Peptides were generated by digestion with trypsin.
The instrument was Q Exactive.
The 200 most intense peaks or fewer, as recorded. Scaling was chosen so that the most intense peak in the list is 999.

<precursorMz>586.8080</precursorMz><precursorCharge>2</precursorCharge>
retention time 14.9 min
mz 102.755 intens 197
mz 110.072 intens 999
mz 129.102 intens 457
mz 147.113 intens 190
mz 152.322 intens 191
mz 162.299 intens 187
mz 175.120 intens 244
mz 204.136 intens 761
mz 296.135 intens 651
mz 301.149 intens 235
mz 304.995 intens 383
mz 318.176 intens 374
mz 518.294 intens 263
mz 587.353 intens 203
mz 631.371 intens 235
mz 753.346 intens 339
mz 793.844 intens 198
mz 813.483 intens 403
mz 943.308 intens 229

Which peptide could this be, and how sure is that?
1. SAHM(+15.99)VLTVNGK 99%

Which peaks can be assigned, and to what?
y1 147.113
y2 204.136
y3 318.176
y5 518.294
y6 631.371
b3 296.135
y1-H2O 129.102
y3-NH3 301.149
y8-CH4SO 813.483
immonium H 110.072

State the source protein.
Lipoarabinomannan carrier protein LprG (lprG, P9WK45), residues 57 to 67.

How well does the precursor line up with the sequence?
Against the calculated m/z of 586.8082, the error is -0.4 ppm.

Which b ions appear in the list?
b3.